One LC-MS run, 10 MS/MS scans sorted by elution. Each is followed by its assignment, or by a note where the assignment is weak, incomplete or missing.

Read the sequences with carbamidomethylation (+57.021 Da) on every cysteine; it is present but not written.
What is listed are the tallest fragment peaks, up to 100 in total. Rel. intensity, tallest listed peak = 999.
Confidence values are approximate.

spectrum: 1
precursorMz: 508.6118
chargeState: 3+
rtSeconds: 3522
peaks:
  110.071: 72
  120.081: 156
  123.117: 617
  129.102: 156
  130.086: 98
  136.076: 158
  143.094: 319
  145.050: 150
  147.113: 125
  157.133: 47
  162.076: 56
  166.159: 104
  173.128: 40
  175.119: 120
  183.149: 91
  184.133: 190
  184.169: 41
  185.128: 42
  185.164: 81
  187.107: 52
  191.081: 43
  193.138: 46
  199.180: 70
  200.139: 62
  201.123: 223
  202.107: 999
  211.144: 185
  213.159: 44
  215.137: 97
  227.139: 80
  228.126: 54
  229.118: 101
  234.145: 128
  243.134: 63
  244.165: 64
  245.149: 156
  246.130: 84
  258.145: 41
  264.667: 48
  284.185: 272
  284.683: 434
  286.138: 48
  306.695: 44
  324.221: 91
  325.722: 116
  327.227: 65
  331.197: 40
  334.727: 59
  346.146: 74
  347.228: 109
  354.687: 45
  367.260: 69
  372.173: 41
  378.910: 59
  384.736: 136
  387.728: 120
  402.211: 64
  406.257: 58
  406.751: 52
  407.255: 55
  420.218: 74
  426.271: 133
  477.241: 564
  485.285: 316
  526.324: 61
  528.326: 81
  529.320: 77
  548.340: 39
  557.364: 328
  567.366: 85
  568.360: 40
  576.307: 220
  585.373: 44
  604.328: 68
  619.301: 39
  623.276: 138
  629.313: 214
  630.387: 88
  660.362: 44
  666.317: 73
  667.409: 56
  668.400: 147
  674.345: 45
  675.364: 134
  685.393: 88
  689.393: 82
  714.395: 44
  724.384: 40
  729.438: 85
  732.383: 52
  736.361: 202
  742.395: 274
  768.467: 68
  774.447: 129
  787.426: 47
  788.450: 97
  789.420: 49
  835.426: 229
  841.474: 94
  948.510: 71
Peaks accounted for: y_1 +R 175.119; y_4 +GST 420.218; y_5 +G 477.241; y_6 +V 576.307; y_7 +L 689.393; b_5 623.276; b_6 +I 736.361; b_7 +V 835.426; b_8 +L 948.510; y_4-H2O 402.211; imm. H 110.071
Match: (+42.01)-SQIHDIVLVGGSTR
Conf.: 70%
Alternatives: other 30%

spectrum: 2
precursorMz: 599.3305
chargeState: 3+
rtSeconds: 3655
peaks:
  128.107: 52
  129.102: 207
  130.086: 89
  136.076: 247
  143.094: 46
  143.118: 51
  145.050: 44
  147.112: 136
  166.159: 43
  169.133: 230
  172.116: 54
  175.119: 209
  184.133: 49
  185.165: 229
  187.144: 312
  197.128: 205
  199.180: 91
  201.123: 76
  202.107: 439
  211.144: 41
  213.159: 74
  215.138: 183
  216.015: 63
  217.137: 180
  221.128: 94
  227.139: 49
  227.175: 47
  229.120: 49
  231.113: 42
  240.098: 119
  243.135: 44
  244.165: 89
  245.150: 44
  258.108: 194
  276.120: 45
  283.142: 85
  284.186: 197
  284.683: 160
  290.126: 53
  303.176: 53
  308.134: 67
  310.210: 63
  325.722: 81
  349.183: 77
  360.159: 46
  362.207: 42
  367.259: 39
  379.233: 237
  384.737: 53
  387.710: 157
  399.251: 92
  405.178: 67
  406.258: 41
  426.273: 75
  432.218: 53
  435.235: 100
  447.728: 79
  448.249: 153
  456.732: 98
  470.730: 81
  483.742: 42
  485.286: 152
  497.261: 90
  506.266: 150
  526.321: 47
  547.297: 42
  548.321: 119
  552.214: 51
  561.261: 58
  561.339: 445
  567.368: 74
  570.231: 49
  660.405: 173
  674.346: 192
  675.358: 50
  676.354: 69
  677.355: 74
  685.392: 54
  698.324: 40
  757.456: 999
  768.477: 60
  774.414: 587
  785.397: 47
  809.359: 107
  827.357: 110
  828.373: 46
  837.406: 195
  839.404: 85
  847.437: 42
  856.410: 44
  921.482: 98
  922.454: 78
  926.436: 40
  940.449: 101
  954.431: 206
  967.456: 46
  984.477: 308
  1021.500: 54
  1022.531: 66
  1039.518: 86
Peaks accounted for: y_1 +R 175.119; y_3 +SS 349.183; y_4 +V 448.249; y_5 +L 561.339; y_6 +V 660.405; y_7 +P 757.456; y_7^2 379.233; b_3 +(+42.01)-AGH 308.134; b_5 +FD 570.231; b_6 +K 698.324; b_7 +E 827.357; b_8 +I 940.449; b_8^2 470.730; b_9 +V 1039.518; b_3-H2O 290.126; b_5-H2O 552.214; b_7-H2O 809.359; b_7-H2O^2 405.178; b_8-H2O 922.454; b_9-H2O 1021.500; int(IVP) 310.210
Match: (+42.01)-AGHFDKEIVPVLVSSR
Conf.: 70%
Alternatives: other 30%

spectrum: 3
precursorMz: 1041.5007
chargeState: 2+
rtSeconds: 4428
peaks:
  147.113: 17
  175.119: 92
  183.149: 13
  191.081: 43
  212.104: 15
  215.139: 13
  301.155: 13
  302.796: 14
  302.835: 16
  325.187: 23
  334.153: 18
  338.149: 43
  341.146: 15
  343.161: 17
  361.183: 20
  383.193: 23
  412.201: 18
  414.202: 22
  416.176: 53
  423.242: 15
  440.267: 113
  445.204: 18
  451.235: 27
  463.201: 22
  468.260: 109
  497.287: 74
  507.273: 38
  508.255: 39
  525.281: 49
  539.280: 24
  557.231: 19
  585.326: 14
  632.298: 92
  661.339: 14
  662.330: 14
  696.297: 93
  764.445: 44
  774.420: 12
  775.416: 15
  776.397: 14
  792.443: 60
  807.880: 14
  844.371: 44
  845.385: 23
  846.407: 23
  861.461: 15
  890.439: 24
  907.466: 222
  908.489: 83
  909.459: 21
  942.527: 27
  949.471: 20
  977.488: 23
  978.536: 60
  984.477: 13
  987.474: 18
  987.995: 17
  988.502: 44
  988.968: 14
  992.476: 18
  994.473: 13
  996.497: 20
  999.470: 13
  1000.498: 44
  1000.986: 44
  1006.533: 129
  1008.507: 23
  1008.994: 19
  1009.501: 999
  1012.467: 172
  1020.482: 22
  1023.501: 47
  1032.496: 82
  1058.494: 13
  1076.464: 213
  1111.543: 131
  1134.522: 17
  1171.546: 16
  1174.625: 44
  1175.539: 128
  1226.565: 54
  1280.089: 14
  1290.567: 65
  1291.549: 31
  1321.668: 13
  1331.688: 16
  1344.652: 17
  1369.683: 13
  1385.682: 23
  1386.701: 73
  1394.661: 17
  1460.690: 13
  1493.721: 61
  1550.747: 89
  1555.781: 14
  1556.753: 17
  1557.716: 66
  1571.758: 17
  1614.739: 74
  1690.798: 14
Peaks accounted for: -
Match: no peptide assigned

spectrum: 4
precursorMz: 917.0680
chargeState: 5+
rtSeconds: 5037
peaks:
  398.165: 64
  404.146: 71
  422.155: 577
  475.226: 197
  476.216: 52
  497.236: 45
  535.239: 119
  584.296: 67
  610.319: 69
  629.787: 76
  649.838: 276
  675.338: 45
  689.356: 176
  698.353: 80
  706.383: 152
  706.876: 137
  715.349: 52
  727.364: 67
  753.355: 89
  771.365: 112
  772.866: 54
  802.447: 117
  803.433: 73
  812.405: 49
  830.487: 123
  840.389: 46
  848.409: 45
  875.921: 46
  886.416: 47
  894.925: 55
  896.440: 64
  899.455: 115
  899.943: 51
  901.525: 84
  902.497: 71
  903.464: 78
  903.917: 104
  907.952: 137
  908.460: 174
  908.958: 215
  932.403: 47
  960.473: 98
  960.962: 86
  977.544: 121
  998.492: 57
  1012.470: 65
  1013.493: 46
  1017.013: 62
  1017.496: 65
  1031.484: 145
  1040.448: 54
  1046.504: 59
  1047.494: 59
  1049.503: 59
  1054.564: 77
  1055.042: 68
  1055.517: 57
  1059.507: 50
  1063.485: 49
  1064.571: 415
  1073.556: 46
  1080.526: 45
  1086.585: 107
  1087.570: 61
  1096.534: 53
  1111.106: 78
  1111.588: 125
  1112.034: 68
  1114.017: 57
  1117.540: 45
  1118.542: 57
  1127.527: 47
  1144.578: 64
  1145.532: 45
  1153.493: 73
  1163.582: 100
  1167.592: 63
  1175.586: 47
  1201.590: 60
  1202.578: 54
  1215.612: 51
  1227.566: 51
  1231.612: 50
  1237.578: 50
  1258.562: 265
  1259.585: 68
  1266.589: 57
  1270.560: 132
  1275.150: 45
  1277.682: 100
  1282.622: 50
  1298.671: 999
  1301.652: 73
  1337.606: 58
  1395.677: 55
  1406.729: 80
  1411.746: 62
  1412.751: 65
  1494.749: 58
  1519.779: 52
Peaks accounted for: y_7^2 475.226; y_8 +N 1063.485; y_11^2 +KHT 715.349; y_12^2 +N(+0.98) 772.866; y_14^2 +FD 903.917; y_15^2 +I 960.473; y_16^2 +L 1017.013; y_27^3 1117.540; b_6 706.383; b_7 +P 803.433; b_18^2 1054.564; b_19^2 +I 1111.106; b_22^2 +QEA 1275.150; y_14-H2O^2 894.925; b_6-NH3 689.356
Match: SIVDYKPSLDLLEQQHQLIQEALIFDN(+0.98)KHTNYTMEHIR
Conf.: 55%
Alternatives: SIVDYKPSLDLLEQQHQLIQEALIFDNKHTN(+0.98)YTMEHIR 15%; other 30%
Same sequence; the site is what is uncertain.

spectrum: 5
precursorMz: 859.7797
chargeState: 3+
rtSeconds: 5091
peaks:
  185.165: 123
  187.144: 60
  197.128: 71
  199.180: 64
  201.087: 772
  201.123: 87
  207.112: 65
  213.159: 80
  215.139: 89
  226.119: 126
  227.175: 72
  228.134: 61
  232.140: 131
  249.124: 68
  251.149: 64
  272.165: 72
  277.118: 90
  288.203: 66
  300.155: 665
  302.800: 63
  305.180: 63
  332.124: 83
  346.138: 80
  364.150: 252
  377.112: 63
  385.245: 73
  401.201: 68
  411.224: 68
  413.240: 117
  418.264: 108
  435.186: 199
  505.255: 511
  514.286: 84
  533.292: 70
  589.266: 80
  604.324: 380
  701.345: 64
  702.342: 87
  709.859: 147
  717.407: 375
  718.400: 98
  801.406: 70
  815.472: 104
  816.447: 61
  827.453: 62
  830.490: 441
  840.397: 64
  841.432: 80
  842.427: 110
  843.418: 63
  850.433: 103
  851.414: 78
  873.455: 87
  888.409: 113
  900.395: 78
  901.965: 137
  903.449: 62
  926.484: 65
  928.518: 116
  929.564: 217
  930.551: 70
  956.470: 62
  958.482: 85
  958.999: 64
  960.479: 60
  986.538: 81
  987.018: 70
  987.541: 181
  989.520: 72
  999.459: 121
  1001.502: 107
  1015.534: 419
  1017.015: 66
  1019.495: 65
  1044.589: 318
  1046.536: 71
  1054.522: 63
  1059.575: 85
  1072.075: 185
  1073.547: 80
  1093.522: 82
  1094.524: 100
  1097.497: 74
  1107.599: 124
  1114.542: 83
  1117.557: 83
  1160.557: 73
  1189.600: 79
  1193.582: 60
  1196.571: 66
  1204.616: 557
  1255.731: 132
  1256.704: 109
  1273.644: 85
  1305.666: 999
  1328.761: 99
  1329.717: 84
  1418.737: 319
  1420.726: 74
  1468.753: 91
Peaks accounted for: y_3 +GTK 305.180; y_4 +L 418.264; y_5 +D 533.292; y_12 1328.761; y_16^2 873.455; y_17^2 +G 901.965; y_19^2 +GL 987.018; y_20^2 +G 1015.534; y_21^2 +L 1072.075; y_22^2 +A 1107.599; b_2 +(+42.01)-SA 201.087; b_3 +Y 364.150; b_4 +A 435.186; y_4-NH3^2 201.123; b_3-H2O 346.138
Match: (+42.01)-SAYALGGLGSGICPNKETLIDLGTK
Conf.: 25%
Alternatives: other 75%

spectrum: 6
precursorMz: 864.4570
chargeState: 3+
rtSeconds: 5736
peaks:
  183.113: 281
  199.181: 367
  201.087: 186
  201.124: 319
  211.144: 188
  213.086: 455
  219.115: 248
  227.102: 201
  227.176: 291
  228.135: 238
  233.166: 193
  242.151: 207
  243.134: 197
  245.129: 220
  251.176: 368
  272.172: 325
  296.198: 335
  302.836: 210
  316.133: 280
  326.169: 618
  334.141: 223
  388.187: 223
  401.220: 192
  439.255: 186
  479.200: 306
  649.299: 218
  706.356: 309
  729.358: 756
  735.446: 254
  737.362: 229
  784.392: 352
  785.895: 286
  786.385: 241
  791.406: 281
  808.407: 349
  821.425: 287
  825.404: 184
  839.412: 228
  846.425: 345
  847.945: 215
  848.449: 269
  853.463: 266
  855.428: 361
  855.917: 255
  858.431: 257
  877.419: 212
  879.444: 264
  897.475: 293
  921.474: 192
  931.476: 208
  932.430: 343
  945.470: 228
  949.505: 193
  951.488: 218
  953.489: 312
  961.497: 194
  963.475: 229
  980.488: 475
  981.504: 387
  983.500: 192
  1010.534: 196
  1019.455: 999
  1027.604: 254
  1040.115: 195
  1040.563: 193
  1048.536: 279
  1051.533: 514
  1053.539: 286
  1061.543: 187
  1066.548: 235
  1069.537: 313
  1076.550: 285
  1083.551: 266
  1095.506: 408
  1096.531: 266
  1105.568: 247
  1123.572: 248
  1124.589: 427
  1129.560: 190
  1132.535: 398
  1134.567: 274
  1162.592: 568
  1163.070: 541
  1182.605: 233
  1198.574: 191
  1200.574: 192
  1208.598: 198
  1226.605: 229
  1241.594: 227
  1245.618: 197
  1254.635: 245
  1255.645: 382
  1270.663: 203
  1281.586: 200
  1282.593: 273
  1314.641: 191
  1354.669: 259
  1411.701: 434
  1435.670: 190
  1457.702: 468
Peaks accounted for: y_6 784.392; y_7 +L 897.475; y_9 +NL 1124.589; y_15^2 931.476; y_17^2 +FE 1069.537; y_19^2 +DA 1162.592; b_10 1226.605; b_13^2 +LQN 791.406; b_14^2 +L 847.945; y_7-H2O 879.444; b_2-NH3 251.176; b_3-H2O^2 183.113; b_8-NH3 983.500; b_10-H2O 1208.598; b_14^2+i 848.449
Match: (+26.02)-IKDAFERNPELQNLLLDDFFK
Conf.: 35%
Alternatives: other 65%

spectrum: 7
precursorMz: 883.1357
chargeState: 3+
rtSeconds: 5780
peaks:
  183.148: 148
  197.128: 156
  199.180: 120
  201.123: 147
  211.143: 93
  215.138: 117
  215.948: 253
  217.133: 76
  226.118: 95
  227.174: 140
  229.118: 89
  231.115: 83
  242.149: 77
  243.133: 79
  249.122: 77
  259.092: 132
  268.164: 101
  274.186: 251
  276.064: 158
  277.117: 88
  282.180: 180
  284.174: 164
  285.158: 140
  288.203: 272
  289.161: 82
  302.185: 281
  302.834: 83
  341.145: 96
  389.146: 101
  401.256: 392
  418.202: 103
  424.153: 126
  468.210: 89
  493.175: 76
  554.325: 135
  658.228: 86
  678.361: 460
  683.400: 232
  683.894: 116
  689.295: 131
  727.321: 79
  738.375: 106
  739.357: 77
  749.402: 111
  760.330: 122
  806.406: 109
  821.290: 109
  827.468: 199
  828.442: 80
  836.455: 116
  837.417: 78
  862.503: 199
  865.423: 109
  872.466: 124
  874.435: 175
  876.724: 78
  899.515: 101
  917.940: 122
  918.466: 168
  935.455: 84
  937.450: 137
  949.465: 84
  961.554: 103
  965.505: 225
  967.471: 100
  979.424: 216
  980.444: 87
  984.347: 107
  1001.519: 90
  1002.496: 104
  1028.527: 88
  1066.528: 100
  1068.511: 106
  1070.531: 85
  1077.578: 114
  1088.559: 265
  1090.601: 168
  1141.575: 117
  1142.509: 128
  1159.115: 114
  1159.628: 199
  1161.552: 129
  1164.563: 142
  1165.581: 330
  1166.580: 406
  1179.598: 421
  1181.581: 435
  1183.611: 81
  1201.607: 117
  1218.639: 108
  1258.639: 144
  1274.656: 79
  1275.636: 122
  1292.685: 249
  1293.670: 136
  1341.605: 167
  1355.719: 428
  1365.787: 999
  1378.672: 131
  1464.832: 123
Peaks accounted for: -
Match: none found

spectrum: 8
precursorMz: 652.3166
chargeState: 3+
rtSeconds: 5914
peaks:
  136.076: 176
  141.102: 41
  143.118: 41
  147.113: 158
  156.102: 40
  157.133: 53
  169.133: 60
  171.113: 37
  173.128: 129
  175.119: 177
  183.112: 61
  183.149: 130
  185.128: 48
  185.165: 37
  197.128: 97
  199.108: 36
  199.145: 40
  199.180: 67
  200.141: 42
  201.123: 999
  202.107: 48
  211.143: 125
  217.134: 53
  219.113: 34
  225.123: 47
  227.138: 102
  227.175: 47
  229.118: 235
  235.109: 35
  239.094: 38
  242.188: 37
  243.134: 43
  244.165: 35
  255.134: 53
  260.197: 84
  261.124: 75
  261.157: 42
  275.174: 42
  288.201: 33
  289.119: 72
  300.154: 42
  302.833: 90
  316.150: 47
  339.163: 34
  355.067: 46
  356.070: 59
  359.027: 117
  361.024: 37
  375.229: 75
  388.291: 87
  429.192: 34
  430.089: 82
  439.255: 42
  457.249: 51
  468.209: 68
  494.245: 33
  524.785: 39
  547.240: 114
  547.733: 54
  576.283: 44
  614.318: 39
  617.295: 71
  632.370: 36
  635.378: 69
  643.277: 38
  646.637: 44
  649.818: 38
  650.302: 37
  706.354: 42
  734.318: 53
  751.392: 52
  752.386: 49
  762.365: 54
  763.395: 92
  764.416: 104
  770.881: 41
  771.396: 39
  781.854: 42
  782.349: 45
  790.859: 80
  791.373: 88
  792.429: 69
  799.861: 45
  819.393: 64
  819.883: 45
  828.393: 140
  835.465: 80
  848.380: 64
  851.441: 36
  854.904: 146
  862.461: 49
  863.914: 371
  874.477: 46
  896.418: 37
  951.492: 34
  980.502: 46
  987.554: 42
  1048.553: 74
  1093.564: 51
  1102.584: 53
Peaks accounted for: y_1 +K 147.113; y_2 +L 260.197; y_3 +K 388.291; y_6 +MED 763.395; y_7 +V 862.461; y_11^2 649.818; y_12^2 +L 706.354; y_13^2 +E 770.881; y_14^2 +D 828.393; y_15^2 +A 863.914; b_2 +DL 229.118; b_3 +A 300.154; b_15^2 848.380; y_2-H2O 242.188; y_13-NH3^2 762.365; y_14-H2O^2 819.393; y_14-NH3^2 819.883; y_15-H2O^2 854.904; a_2 201.123; p-NH3^3 646.637
Match: DLADELALVDVMEDKLK with a calcium ion in place of two protons (+37.947 Da); the site is not settled
Conf.: 90%
Protein's organism: Mus musculus

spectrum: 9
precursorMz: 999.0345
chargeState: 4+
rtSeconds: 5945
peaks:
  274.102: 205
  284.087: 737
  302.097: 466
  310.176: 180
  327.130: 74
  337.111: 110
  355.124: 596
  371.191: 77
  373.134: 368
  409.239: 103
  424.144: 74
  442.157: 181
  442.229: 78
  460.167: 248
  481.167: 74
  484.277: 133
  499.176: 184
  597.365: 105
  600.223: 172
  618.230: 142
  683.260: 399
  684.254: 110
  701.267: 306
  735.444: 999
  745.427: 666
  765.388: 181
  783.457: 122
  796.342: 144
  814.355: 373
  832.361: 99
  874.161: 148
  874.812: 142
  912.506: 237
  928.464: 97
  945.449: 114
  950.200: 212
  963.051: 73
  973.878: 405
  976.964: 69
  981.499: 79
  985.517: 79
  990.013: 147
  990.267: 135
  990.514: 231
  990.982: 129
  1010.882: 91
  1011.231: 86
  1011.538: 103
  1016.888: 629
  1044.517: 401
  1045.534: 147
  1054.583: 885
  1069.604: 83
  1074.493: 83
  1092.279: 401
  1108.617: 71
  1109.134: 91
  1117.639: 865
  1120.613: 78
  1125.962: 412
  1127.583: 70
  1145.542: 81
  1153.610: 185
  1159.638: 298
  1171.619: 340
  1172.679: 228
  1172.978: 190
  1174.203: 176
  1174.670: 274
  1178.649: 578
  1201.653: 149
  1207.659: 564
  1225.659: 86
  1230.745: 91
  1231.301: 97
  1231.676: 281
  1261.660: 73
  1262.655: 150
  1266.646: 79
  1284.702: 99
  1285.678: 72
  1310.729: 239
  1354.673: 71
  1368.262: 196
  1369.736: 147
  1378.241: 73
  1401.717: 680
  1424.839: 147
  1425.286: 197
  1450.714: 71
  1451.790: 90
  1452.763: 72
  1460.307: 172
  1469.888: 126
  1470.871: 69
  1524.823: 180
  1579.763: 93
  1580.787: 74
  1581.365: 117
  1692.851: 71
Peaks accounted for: y_2 +YK 310.176; y_3 +V 409.239; y_12 1469.888; y_12^2 735.444; y_19^2 1117.639; y_19^3 745.427; y_22^2 +CIL 1310.729; y_22^3 874.161; y_23^2 +D 1368.262; y_23^3 912.506; y_24^3 +L 950.200; y_25^2 +A 1460.307; y_25^3 973.878; y_26^2 +E 1524.823; y_26^3 1016.888; y_27^2 +L 1581.365; y_27^3 1054.583; y_28^3 +L 1092.279; y_29^3 +T 1125.962; y_30^3 +T 1159.638; y_31^3 +G 1178.649; y_32^3 +S 1207.659; b_3 +(+42.01)-DGS 302.097; b_4 +A 373.134; b_5 +S 460.167; b_7 +GT 618.230; b_9 +TL 832.361; b_10 +L 945.449; b_11 +E 1074.493; b_12 +A 1145.542; y_19-H2O^2 1108.617; y_19-NH3^2 1109.134; y_25-NH3^2 1451.790; b_3-H2O 284.087; b_4-H2O 355.124; b_5-H2O 442.157; b_6-H2O 499.176; b_7-H2O 600.223; b_8-H2O 701.267; b_9-H2O 814.355; a_3 274.102; int(PTDK) 442.229
Match: (+42.01)-DGSASGTTLLEALDCILPPTRPTDKPLRLPLQDVYK
Conf.: 40%
Alternatives: other 60%

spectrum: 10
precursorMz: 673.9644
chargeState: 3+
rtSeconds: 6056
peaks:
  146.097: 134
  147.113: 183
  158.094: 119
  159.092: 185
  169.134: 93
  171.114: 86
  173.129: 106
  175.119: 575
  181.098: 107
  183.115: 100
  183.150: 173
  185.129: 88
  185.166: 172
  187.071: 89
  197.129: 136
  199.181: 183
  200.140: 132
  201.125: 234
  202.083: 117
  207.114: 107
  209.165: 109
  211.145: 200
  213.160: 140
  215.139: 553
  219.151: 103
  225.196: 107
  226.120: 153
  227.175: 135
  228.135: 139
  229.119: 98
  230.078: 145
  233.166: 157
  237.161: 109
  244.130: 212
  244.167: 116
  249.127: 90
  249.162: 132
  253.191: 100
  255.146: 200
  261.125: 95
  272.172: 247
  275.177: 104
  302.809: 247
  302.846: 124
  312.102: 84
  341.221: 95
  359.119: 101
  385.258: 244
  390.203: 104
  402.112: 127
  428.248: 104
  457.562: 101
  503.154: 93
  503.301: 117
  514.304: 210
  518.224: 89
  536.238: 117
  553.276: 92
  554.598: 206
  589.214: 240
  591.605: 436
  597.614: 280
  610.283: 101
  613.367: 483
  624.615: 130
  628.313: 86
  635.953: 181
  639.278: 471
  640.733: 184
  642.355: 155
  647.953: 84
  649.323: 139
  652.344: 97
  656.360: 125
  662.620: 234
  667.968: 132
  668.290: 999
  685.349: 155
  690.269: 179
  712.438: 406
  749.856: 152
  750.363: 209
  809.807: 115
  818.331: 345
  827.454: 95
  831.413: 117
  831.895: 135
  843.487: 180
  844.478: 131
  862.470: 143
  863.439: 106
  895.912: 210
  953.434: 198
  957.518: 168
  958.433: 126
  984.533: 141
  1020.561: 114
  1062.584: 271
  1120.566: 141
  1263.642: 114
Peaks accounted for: y_1 +R 175.119; y_2 +P 272.172; y_3 +I 385.258; y_4 +E 514.304; y_5 +V 613.367; y_6 +V 712.438; y_7 +M 843.487; y_8 +N 957.518; y_12^2 749.856; y_13^3 +Y 554.598; y_14^2 +E 895.912; y_14^3 597.614; y_15^2 +D 953.434; y_15^3 635.953; b_2 +ND 230.078; b_3 +E 359.119; y_1-NH3 158.094; y_2-NH3 255.146; a_2 202.083; p-H2O^3 667.968; p-NH3^3 668.290; y_12^2+i 750.363
Match: NDEYENLFNMVVEIPR and a calcium ion in place of two protons (+37.947 Da), position not fixed by the fragments
Conf.: 90%
Protein's organism: Mus musculus

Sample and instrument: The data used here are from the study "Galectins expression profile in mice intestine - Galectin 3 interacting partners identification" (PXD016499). Source species: Mus musculus. Jejunum enterocyte lysates (Triton X-100/NP40); lactose-agarose pull-down with on-bead trypsin/LysC digestion, or Gal3-His Ni-NTA pull-down, SDS-PAGE band, in-gel digestion, StageTip desalting; nanoLC-MS/MS on Q Exactive HF-X or Orbitrap Fusion. Experimental condition: strain: C57BL/6; material: jejunum enterocytes. Proteolysis was carried out with trypsin. Fragmentation technique: HCD.